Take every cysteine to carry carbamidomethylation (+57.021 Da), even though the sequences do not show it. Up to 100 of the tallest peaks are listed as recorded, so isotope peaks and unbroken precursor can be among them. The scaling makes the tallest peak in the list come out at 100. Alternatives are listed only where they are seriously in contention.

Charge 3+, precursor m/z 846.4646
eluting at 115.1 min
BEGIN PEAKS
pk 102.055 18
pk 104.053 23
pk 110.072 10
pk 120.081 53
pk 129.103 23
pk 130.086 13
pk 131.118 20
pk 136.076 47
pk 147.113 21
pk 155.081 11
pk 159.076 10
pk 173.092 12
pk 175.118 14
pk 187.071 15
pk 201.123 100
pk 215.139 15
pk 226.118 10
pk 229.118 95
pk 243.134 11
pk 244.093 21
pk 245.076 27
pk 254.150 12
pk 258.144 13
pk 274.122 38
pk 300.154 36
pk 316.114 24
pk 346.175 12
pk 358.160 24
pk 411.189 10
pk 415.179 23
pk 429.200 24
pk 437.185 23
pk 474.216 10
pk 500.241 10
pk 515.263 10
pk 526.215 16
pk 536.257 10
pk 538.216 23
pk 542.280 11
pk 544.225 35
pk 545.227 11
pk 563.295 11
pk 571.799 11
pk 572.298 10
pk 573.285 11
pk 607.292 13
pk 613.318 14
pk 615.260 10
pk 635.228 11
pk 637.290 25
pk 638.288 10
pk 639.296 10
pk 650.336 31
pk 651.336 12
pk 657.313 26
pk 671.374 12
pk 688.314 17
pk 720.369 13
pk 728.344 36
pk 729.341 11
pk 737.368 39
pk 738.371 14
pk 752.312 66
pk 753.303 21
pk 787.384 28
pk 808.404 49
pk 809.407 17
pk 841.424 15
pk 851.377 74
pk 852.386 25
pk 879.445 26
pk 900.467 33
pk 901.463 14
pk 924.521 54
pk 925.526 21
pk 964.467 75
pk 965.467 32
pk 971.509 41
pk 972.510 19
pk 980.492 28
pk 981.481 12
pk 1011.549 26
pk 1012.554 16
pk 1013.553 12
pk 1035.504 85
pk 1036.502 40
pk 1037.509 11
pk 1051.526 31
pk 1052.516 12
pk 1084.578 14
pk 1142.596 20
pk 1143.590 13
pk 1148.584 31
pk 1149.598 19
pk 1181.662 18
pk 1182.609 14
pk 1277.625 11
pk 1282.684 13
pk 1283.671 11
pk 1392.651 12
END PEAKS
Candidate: LPVNRNTFAEITGLSPGVTYLFK
Assignment confidence: good, 90%
Modified residues: none
Theoretical neutral mass: 2536.3690 Da
Precursor mass error: +1.2 ppm
Explained intensity: 18%
Organism: Mus musculus
Observed mass: 2536.372 Da
Order not fixed by the main ion series: L1-E10, G13-L14, P16-V18, T19-F22
Explained peaks:
* 102.055 = imm(E)
* 120.081 = imm(F)
* 129.103 = y1-18
* 130.086 = y1-17
* 136.076 = imm(Y)
* 147.113 = y1
* 563.295 = b10-17(2+)
* 571.799 = b10(2+)
* 572.298 = b10(2+) iso1
* 671.374 = y5
* 924.521 = y8
* 925.526 = y8 iso1
* 1011.549 = y9
* 1012.554 = y9 iso1
* 1013.553 = y9 iso2
* 1142.596 = b10
* 1143.590 = b10 iso1
* 1181.662 = y11
* 1282.684 = y12

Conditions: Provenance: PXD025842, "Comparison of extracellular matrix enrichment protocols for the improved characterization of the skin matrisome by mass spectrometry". Source organism: Mus musculus. Sample conditions: material: back skin; extract: enzymatic decellularization (phospholipase A2). Protease for the digest: trypsin. Instrument: Q Exactive HF.